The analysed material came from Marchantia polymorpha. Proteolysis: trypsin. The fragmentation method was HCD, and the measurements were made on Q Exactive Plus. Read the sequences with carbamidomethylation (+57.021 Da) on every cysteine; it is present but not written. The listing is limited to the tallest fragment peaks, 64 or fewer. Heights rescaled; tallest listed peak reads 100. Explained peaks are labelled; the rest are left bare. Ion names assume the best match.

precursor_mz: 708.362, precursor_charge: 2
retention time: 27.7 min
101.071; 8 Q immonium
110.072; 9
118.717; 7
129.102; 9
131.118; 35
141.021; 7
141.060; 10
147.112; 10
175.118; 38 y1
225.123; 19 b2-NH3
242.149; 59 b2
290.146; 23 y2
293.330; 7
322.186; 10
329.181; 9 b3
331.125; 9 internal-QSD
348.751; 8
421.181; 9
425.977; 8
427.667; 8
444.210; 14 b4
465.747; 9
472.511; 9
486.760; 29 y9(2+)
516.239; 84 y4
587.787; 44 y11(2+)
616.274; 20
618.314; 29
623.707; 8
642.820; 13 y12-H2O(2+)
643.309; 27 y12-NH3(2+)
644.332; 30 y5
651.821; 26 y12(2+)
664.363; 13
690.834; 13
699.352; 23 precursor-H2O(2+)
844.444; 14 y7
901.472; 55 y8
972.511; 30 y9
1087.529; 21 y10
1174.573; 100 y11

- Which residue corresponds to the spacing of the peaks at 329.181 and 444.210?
  The gap is 115.029, which matches aspartate (D), residue mass 115.027.

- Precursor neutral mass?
  With 1.00728 as the proton mass, (m/z − 1.00728) × 2 = 1414.709 Da.

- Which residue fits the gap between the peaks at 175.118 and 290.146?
  Peak-to-peak difference 115.028; matches aspartate (D), residue mass 115.027.

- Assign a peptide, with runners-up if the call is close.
  IQSDAGSLKPEDR
Posterior probability: 99%
Other possibilities: nothing close

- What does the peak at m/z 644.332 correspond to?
  Ion: y5. m/z: 644.332. Corresponds to the last 5 residues (KPEDR), charge 1+.

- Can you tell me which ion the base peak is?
  The peak at m/z 1174.573 comes from y11, that is, the last 11 residues (SDAGSLKPEDR), charge 1+.